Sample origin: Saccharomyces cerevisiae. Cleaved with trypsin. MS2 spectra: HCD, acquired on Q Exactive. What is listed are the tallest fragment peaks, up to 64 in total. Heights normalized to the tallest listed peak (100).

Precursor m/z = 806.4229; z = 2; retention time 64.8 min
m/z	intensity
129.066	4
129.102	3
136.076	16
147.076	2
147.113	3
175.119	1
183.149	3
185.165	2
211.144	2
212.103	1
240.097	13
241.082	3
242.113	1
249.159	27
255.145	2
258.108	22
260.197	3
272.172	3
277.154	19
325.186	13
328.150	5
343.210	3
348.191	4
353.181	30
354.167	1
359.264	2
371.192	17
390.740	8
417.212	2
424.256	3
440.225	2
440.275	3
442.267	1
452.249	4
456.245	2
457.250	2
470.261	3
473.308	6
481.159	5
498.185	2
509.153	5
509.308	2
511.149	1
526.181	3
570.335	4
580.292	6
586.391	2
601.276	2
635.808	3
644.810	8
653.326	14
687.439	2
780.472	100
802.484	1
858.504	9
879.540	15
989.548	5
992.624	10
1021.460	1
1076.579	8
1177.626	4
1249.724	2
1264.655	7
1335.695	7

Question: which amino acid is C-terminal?
K = lysine.

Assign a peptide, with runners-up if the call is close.
YLASTSMGNTINVLK (firm)

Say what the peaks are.
147.113 = y1, 260.197 = y2, 359.264 = y3, 473.308 = y4, 586.391 = y5, 687.439 = y6, 858.504 = y8, 989.548 = y9, 1076.579 = y10, 1177.626 = y11, 1264.655 = y12, 1335.695 = y13, 277.154 = b2, 348.191 = b3, 129.102 = y1-H2O, 417.212 = b4-H2O, 249.159 = a2, 136.076 = imm. Y

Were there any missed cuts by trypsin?
Missed sites: 0.

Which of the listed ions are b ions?
b2 and b3.

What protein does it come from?
Putative guanine nucleotide-exchange factor SED4 (SED4, P25365), residues 318 to 332.

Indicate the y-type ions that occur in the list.
y1, y2, y3, y4, y5, y6, y8, y9, y10, y11, y12 and y13.